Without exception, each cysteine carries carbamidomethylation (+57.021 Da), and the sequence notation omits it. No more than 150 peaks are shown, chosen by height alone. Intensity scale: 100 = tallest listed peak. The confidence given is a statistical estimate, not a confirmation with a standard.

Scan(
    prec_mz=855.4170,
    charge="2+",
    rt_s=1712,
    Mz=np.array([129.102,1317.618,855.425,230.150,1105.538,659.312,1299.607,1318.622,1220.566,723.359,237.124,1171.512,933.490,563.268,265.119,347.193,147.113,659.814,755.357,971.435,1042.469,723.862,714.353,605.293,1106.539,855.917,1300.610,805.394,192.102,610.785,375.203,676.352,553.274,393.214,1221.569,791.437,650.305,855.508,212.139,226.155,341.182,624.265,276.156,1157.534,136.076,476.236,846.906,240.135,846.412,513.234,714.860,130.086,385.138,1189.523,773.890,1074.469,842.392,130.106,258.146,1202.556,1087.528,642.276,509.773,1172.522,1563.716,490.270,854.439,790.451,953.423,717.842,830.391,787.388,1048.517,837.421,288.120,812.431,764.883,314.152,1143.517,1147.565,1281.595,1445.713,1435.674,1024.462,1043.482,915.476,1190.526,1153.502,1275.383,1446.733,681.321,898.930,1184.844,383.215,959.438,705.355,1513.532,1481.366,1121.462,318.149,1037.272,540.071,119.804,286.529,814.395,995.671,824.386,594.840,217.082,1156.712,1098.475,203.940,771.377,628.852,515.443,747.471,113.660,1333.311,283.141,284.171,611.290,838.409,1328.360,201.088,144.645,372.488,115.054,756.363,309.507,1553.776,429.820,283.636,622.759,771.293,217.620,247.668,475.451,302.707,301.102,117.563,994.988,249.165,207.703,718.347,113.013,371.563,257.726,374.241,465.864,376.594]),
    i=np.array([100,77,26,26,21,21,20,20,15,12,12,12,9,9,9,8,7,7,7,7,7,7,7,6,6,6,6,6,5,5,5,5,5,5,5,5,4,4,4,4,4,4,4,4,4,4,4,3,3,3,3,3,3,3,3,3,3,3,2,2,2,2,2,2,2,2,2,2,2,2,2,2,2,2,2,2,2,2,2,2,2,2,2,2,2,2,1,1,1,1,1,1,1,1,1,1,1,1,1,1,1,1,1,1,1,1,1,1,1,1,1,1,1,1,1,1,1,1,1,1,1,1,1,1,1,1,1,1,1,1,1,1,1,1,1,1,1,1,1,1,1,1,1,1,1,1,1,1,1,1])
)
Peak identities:
- 129.102: y1-H2O+
- 130.086: y1-NH3+
- 130.106: y1-H2O+ isotope
- 136.076: Imm-Y
- 147.113: y1+
- 201.088: internal-EA
- 212.139: internal-TK-H2O
- 217.082: internal-SE
- 226.155: internal-KP
- 230.150: internal-TK
- 237.124: a2+
- 258.146: y2-H2O+
- 265.119: b2+
- 276.156: y2+
- 288.120: internal-SEA
- 341.182: internal-KPN(deam)
- 347.193: y3+
- 375.203: b3-H2O+
- 385.138: internal-PN(deam)GD
- 393.214: b3+
- 476.236: y4+
- 490.270: b4+
- 513.234: internal-PN(deam)GDK
- 553.274: y10++
- 563.268: y5+
- 605.293: b5+
- 610.785: y11++
- 611.290: y11++ isotope
- 642.276: internal-PN(deam)GDKE
- 650.305: y12-H2O++
- 659.312: y12++
- 659.814: y12++ isotope
- 676.352: y6+
- 714.353: y13-H2O++
- 714.860: y13-H2O++ isotope
- 717.842: b13++
- 718.347: b13++ isotope
- 723.359: y13++
- 723.862: y13++ isotope
- 764.883: y14-H2O++
- 773.890: y14++
- 787.388: y7-H2O+
- 805.394: y7+
- 846.412: precursor-H2O++
- 846.906: precursor-H2O++ isotope
- 915.476: y8-H2O+
- 933.490: y8+
- 1048.517: y9+
- 1087.528: y10-H2O+
- 1105.538: y10+
- 1106.539: y10+ isotope
- 1147.565: b10+
- 1202.556: y11-H2O+
- 1220.566: y11+
- 1221.569: y11+ isotope
- 1299.607: y12-H2O+
- 1300.610: y12-H2O+ isotope
- 1317.618: y12+
- 1318.622: y12+ isotope
- 1445.713: y13+
- 1563.716: b14+
First choice: YTKPN(deam)GDKELSEAEK (confidence 99%)
Chemical formula: C73H116N18O29 | Mass error: +2.3 ppm | Intensity explained: 74% | Backbone bonds with an ion: 14 of 14 | From protein: Protein O-GlcNAcase (OGA, O60502) | Residues: 805-819 | Taxon: Homo sapiens | Neutral mass: 1708.819 Da | Order not shown by the fragments: none

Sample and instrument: The sample under study is from Homo sapiens. Sample details: clinical group: histologically normal; time: adult; material: retina; extract: basic reversed-phase peptide fractionation; method: basic reversed-phase fractionation, LTQ Orbitrap Elite; fraction: 10. The sample was digested using trypsin. Fragmentation type: HCD.